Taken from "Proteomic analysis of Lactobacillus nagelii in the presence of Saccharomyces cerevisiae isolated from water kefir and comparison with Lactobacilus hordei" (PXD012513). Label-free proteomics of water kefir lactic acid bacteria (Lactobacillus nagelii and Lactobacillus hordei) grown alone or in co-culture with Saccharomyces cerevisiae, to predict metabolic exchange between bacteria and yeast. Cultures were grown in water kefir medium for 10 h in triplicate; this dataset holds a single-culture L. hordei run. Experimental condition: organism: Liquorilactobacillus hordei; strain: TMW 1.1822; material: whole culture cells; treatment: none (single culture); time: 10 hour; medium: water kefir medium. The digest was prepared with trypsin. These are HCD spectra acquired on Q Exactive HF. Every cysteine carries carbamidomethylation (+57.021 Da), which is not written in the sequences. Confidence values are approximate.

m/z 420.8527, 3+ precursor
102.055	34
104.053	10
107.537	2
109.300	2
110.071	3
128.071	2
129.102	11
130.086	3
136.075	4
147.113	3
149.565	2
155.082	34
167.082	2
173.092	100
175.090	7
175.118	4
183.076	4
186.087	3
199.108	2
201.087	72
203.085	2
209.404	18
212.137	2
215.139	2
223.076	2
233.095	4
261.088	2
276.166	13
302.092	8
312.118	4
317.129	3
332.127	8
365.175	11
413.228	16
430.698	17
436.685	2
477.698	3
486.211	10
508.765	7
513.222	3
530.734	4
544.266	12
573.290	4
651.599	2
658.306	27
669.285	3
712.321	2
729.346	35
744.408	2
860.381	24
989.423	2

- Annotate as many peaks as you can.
  173.092 [a2] | 201.087 [b2] | 729.346 [y6] | 102.055 [E immonium] | 658.306 [y5] | 860.381 [y7] | 430.698 [y7^2+] | 413.228 [y3] | 276.166 [y2] | 544.266 [y4] | 365.175 [y6^2+] | 104.053 [M immonium] | 486.211 [y8-18^2+] | 332.127 [int(AEM)] | 175.090 [int(MA-28)] | 530.734 [y9^2+] | 183.076 [b2-18] | 175.118 [y1] | 233.095 [int(EM-28)] | 186.087 [int(AN)] | 110.071 [H immonium] | 317.129 [int(MAN)] | 203.085 [int(MA)] | 989.423 [y8] | 712.321 [y6-17] | 261.088 [int(EM)]

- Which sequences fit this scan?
  AEAEMANMHTR 99%

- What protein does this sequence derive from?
  Protein GrpE (grpE, A0A3Q8CCC1, Liquorilactobacillus hordei), residues 75 to 85.

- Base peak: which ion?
  That's a2 at m/z 173.092, in other words the first 2 residues (AE), charge 1+, minus CO.